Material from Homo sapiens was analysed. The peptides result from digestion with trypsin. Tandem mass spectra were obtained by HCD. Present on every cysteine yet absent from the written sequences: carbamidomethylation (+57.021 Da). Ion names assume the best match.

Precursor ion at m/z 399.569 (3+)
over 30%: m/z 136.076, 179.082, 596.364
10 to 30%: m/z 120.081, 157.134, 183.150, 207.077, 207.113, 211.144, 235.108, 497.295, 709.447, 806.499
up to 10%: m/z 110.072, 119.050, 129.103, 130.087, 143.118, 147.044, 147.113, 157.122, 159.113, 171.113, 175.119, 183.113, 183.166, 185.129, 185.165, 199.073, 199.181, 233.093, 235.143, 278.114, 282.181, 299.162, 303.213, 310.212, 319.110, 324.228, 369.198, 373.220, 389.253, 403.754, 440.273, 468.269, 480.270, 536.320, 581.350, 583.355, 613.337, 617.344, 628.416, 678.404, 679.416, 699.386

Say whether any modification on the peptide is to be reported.
Yes. To be listed: carbamylation on the N-terminus.

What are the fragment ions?
110.072 [immonium H] | 129.103 [y1-H2O] | 130.087 [y1-NH3] | 136.076 [immonium Y] | 147.113 [y1] | 157.134 [internal AL-CO] | 179.082 [a1] | 183.150 [internal LP-CO] | 185.129 [internal AL] | 207.077 [b1] | 211.144 [internal LP] | 278.114 [b2] | 282.181 [internal ALP] | 303.213 [y2] | 310.212 [internal PLV] | 324.228 [internal LPL] | 403.754 [y7^2] | 440.273 [y3] | 480.270 [y4-NH3] | 497.295 [y4] | 596.364 [y5] | 709.447 [y6] | 806.499 [y7]

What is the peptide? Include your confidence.
(carb)-YALPLVGHRK (0.99)